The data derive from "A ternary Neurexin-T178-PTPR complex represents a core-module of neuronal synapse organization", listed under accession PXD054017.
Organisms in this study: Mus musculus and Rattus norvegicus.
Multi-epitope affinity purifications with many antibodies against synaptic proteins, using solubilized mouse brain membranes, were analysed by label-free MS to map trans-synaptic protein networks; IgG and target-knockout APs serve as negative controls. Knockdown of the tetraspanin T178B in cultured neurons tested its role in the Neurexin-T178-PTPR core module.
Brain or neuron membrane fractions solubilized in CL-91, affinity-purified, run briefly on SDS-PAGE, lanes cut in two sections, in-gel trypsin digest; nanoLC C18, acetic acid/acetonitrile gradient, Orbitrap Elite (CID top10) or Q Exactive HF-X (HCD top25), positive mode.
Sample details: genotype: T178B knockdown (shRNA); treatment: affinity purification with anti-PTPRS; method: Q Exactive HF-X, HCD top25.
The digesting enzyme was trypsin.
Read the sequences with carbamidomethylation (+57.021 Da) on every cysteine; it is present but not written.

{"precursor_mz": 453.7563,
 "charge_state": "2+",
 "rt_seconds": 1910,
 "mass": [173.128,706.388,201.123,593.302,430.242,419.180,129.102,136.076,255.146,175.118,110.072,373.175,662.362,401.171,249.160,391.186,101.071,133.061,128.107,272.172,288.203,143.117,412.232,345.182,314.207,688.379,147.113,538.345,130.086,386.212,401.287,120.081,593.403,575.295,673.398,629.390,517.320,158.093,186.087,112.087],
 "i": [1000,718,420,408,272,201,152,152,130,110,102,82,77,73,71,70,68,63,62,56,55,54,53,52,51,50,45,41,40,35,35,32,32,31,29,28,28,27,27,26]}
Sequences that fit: {"TVLYGTPR": 0.99}
Theoretical neutral mass: 905.4971 Da
Error: +1.1 ppm
Matched intensity: 70%
Backbone bonds with an ion: 5 of 7
Explained peaks:
175.118	y1
272.172	y2
430.242	y4
593.302	y5
706.388	y6
201.123	b2
314.207	b3
158.093	y1-NH3
255.146	y2-NH3
412.232	y4-H2O
575.295	y5-H2O
688.379	y6-H2O
345.182	y6-NH3++
173.128	a2
112.087	immonium R-NH3
136.076	immonium Y